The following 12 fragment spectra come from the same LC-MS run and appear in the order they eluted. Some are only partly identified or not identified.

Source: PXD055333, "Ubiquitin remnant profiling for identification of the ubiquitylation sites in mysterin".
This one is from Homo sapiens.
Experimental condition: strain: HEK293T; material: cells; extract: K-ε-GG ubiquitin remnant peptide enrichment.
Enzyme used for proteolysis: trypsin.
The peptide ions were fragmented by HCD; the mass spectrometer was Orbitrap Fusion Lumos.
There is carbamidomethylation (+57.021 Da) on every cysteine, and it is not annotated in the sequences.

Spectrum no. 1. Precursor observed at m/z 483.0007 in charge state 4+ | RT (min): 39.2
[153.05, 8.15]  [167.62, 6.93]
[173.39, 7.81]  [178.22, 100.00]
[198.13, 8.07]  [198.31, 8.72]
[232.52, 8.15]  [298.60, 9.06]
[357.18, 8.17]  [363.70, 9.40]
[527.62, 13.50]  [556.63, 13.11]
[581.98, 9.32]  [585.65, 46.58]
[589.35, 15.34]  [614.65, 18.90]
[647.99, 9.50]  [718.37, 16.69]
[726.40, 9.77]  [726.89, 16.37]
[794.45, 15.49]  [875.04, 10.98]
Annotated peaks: int(QDL) (357.18); y5^2+ (363.70); y12^3+ (527.62); y13^3+ (556.63); y14^3+ (585.65); y4 (589.35); y15^3+ (614.65); y11-17^2+ (718.37); y5 (726.40); y11^2+ (726.89)
Possible identities:
1. SSSSKQEQDLLHK[GG]TAR 0.90
Modifications: a diglycine remnant of ubiquitin on K13
Elemental formula: C78H133N27O30
Monoisotopic mass: 1927.9712 Da
Error: +1.3 ppm
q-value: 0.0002
Source protein: Myb-binding protein 1A (MYBBP1A, Q9BQG0)

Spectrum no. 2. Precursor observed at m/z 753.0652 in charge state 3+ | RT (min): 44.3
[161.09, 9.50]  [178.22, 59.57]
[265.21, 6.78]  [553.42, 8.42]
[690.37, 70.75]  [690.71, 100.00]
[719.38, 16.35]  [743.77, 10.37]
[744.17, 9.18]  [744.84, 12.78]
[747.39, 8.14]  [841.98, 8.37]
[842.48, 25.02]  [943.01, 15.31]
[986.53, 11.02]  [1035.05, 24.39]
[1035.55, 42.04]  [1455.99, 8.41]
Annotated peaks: a2 (161.09); y18^3+ (690.37); y18^3+ isotope (690.71); y19^3+ (719.38); prec-17^3+ (747.39); y14^2+ (841.98); y8 (842.48); y16^2+ (943.01); y17^2+ (986.53); y18^2+ (1035.05); y18^2+ isotope (1035.55)
Possible identities:
1. TSPSSDK[GG]VQKDKAELISGPR 0.35
2. TSPSSDKVQK[GG]DKAELISGPR 0.30
3. TSPSSDKVQKDK[GG]AELISGPR 0.25
Localization is not certain.
Source protein: Vitamin K-dependent gamma-carboxylase (GGCX, P38435)

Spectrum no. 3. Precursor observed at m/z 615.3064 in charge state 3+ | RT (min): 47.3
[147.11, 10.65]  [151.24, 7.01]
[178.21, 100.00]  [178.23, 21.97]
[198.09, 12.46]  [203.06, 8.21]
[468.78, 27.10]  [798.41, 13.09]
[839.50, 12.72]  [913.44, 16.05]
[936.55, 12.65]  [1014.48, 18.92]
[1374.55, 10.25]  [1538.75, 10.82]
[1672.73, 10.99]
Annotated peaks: y1 (147.11); b2 (203.06); y8^2+ (468.78); y7 (839.50); y8 (936.55)
Possible identities:
1. SDDSK[GG]SSSPELVTHLK 0.90
Modifications: a diglycine remnant of ubiquitin on K5
Elemental formula: C76H126N22O31
Monoisotopic mass: 1842.8959 Da
Error: +0.8 ppm
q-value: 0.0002
Source protein: Rho GTPase-activating protein 1 (ARHGAP1, Q07960)

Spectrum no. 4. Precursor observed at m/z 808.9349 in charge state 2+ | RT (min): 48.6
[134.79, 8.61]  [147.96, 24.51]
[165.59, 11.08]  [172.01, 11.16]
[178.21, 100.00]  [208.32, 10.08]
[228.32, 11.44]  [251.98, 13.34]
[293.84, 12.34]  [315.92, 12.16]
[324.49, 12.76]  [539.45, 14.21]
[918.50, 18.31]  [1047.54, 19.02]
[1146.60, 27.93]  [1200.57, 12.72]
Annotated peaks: y9 (918.50); y10 (1047.54); y11 (1146.60)
Possible identities:
1. EK[GG]VVEATNSVTAVR 0.60
2. other 0.40

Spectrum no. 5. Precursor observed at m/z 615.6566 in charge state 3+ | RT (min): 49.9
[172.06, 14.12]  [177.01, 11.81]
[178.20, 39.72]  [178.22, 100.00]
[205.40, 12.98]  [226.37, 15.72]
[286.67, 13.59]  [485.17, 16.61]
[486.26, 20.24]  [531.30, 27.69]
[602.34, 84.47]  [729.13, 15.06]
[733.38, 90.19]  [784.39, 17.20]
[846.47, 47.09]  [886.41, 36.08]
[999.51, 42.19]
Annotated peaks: y3 (531.30); y4 (602.34); y5 (733.38); y6 (846.47); b7 (886.41); b8 (999.51)
Possible identities:
1. IQKEEEEILMANK[GG]R 0.90
Modifications: a diglycine remnant of ubiquitin on K13
Elemental formula: C77H133N23O27S
Monoisotopic mass: 1843.9462 Da
Error: +1.0 ppm
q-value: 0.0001
Source protein: Angiomotin (AMOT, Q4VCS5)

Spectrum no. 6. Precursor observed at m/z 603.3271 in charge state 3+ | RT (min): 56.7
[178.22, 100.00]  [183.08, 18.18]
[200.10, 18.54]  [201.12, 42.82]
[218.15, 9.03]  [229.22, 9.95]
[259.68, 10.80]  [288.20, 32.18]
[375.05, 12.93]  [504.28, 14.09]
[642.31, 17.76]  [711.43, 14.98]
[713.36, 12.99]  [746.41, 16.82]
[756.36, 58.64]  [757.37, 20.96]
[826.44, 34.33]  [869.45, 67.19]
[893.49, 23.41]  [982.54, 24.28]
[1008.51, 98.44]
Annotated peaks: a2 (201.12); y2 (218.15); y6 (642.31); b6 (713.36); y7 (756.36); b7 (826.44); y8 (869.45); y9 (982.54)
Possible identities:
1. DIK[GG]AGNILLNTEGHAK 0.90
Modifications: a diglycine remnant of ubiquitin on K3
Elemental formula: C77H130N24O26
Monoisotopic mass: 1806.9588 Da
Error: +0.4 ppm
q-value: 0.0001

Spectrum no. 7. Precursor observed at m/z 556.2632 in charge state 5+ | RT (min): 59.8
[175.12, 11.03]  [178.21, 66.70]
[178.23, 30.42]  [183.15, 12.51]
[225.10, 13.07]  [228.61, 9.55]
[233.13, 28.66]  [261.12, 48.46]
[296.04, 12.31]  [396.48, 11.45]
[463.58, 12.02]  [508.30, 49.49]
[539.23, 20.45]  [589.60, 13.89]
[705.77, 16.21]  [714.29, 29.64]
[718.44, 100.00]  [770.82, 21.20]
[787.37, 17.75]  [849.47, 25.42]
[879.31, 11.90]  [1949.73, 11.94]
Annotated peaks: y1 (175.12); b2 (225.10); int(PY-28) (233.13); int(PY) (261.12); y4 (508.30); b5 (539.23); b11-17^2+ (705.77); b11^2+ (714.29); y6 (718.44); b12^2+ (770.82); y7 (849.47)
Possible identities:
1. SHNEACQENK[GG]DLQPYMPIPHVR 0.90
Modifications: a diglycine remnant of ubiquitin on K10
Elemental formula: C117H181N37O38S2
Monoisotopic mass: 2776.2810 Da
Error: -0.5 ppm
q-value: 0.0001
Source protein: Inner nuclear membrane protein Man1 (LEMD3, Q9Y2U8)

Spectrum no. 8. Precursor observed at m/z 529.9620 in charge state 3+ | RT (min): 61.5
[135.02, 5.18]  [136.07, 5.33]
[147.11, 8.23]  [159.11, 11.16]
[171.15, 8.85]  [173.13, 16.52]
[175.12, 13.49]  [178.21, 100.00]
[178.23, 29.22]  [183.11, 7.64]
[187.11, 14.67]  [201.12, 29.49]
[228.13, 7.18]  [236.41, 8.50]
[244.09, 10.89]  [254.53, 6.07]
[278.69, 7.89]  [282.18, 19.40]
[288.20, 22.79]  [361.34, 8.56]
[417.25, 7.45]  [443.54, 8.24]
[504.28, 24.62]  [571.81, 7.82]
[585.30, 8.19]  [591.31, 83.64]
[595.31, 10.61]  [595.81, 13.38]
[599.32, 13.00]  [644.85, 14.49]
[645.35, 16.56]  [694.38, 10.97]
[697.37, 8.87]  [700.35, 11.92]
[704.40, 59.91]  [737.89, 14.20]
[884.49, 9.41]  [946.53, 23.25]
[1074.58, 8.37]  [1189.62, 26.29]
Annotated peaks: int(SV-28) (159.11); a2 (173.13); y1 (175.12); b2-18 (183.11); int(SV) (187.11); b2 (201.12); int(DQ) (244.09); b3-18 (282.18); y2 (288.20); y3 (417.25); y4 (504.28); int(VDQK[GG]) (585.30); y5 (591.31); y9^2+ (595.31); y9^2+ isotope (595.81); int(DQK[GG]L) (599.32); y10^2+ (644.85); y10^2+ isotope (645.35); y11^2+ (694.38); y6 (704.40); y12^2+ (737.89); b7 (884.49); y7 (946.53); y8 (1074.58); y9 (1189.62)
Possible identities:
1. LSVVDQK[GG]LSSEIR 0.99
Modifications: a diglycine remnant of ubiquitin on K7
Elemental formula: C67H118N20O24
Monoisotopic mass: 1586.8628 Da
Error: +0.9 ppm
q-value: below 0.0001
Source protein: Something about silencing protein 10 (UTP3, Q9NQZ2)

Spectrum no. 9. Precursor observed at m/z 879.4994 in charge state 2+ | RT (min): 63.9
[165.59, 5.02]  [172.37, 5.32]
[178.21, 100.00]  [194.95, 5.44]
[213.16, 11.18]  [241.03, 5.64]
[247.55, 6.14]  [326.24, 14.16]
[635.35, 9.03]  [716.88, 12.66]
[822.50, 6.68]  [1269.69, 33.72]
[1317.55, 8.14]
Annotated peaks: b2 (213.16); b3 (326.24); y10^2+ (635.35); y11^2+ (716.88); y10 (1269.69)
Possible identities:
1. LVLYPSAQEK[GG]VLQR 0.60
2. other 0.40

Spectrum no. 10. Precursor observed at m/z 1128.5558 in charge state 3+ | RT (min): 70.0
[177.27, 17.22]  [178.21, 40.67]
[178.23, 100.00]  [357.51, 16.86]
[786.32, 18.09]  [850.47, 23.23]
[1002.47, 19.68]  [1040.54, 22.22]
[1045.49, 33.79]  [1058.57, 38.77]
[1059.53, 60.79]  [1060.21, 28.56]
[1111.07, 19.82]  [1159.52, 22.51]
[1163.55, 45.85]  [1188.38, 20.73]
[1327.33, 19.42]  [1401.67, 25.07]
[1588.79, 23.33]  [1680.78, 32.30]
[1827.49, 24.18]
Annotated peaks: y16^2+ (1002.47); b11-18 (1040.54); y9 (1045.49); b11 (1058.57); y10 (1159.52); y19^2+ (1163.55); y11 (1401.67)
Possible identities:
1. AHPPVTSAPLSPPQPNDLYK[GG]NPTSSSEFYK 0.60
2. other 0.40

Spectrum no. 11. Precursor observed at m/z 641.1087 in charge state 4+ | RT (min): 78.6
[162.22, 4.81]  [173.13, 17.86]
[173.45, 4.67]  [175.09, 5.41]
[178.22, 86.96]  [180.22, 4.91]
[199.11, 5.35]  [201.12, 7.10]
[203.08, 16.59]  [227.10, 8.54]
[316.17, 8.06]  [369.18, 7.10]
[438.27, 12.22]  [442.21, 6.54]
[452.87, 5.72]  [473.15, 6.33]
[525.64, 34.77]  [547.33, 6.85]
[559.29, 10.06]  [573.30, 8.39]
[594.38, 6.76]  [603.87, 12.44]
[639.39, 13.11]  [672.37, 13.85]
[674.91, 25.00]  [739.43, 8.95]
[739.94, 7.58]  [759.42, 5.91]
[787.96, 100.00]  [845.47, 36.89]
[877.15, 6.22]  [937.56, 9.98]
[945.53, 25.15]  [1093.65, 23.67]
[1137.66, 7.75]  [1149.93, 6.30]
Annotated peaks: int(IS-28) (173.13); a2 (175.09); int(PE-28) (199.11); int(IS) (201.12); b2 (203.08); int(PE) (227.10); b3 (316.17); int(PEAA) (369.18); y4 (438.27); y14^3+ (525.64); y9^2+ (547.33); b6 (559.29); y5 (594.38); y10^2+ (603.87); y11^2+ (639.39); b7 (672.37); y12^2+ (674.91); y13^2+ (739.43); y14^2+ (787.96); y15^2+ (845.47); y7 (937.56); y17^2+ (945.53); y9 (1093.65)
Possible identities:
1. MALVSGISLDPEAAIGVTK[GG]RPPPK 0.99
Modifications: a diglycine remnant of ubiquitin on K19
Elemental formula: C113H193N31O34S
Monoisotopic mass: 2560.4047 Da
Error: +0.4 ppm
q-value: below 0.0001
Source protein: Syntaxin-16 (STX16, O14662)

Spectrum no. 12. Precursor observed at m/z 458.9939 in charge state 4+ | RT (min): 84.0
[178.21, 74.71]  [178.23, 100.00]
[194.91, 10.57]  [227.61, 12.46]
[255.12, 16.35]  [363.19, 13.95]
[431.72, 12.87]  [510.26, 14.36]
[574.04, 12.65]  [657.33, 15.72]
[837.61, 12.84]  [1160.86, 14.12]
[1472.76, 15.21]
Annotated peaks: y3 (363.19); y4 (510.26); y5 (657.33)
Possible identities:
1. NIHK[GG]LLDEVFFSEK 0.60
2. other 0.40